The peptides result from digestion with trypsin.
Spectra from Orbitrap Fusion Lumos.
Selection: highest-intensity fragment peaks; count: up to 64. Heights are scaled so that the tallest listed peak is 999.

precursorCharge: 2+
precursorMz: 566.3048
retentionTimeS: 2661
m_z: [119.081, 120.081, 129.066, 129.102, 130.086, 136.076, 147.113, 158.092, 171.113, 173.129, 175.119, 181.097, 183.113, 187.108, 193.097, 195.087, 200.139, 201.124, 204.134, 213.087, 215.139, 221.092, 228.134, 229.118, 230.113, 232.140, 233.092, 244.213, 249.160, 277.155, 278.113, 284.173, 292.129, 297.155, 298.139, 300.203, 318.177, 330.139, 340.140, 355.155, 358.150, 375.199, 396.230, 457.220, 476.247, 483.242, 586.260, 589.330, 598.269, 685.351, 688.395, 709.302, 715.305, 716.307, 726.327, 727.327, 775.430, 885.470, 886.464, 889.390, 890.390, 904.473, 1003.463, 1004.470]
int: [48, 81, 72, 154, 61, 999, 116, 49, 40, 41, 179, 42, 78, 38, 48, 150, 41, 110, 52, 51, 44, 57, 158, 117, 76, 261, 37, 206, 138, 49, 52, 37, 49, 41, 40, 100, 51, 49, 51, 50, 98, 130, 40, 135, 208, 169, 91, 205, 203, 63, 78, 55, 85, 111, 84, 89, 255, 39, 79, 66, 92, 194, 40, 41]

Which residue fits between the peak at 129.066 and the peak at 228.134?
The match is valine (V): gap 99.068, residue mass 99.068.

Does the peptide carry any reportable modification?
No modification to report.

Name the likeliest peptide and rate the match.
GAVESVLTGNGK [99%]

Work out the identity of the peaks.
147.11 -> y1; 204.13 -> y2; 318.18 -> y3; 375.20 -> y4; 476.25 -> y5; 589.33 -> y6; 688.40 -> y7; 775.43 -> y8; 904.47 -> y9; 129.07 -> b2; 228.13 -> b3; 129.10 -> y1-H2O; 130.09 -> y1-NH3; 187.11 -> y2-NH3; 886.46 -> y9-H2O; 200.14 -> a3; 330.14 -> internal TGNG

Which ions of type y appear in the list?
y1, y2, y3, y4, y5, y6, y7, y8 and y9.